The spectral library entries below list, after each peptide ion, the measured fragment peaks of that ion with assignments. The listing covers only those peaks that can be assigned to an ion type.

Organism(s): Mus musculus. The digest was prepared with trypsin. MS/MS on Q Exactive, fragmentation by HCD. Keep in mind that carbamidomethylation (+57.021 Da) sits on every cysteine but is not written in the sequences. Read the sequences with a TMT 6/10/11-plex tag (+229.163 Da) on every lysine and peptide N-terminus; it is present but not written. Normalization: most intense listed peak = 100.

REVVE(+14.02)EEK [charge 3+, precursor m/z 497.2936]
102.056	21	immonium E
193.640	23	b1(2+)
230.170	100	tag ion
258.161	31	b2(2+)
307.695	21	b3(2+)
376.276	73	y1
428.760	17	b5(2+)
487.308	18	y2-H2O
493.279	17	b6(2+)
505.319	49	y2
597.357	56	b3-NH3
616.351	13	y3-H2O
634.362	31	y3
696.426	24	b4-NH3
777.420	17	y4
839.482	11	b5-NH3
Confidence: strong

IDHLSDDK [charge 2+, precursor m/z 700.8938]
110.072	28	immonium H
230.170	100	tag ion
251.150	2	internal-HL
253.094	5	internal-DH
315.259	14	a1
343.254	15	b1
376.276	56	y1
458.282	60	b2
491.303	20	y2
567.347	5	a3
595.341	16	b3
606.330	6	y3
691.885	2	parent-H2O(2+)
692.390	2	parent-H2O(2+) 13C
693.363	14	y4
708.425	7	b4
806.445	7	y5
910.484	9	b6
943.505	12	y6
1025.509	7	b7
1058.529	2	y7
Confidence: very strong